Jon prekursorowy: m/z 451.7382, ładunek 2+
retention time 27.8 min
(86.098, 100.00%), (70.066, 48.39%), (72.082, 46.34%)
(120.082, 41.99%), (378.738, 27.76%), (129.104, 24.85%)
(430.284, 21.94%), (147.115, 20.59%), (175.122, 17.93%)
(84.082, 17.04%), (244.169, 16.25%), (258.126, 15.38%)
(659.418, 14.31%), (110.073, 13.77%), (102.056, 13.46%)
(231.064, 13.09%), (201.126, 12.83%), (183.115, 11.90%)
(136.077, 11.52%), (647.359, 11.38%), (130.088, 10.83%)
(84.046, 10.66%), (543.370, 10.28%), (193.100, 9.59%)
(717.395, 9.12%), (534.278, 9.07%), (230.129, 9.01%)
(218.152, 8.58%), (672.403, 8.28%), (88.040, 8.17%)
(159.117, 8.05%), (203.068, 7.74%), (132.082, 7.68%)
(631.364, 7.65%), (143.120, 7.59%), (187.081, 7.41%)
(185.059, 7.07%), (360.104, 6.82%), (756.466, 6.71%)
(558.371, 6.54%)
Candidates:
#1 DDELAALR (80%)
Observed mass: 901.462 Da
Identified fragments:
* 84.046 = immonium E-H2O
* 86.098 = immonium L/I
* 88.040 = a1+
* 102.056 = immonium E
* 175.122 = y1+
* 203.068 = a2+
* 231.064 = b2+
* 430.284 = y4+
* 543.370 = y5+

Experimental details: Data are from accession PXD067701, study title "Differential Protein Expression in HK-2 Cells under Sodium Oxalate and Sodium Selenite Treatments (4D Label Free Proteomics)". Taxon: Homo sapiens. Sample conditions: strain: HK-2; material: cells. Proteins were cut into peptides with trypsin. The measurements used Q Exactive as the mass spectrometer and HCD for fragmentation.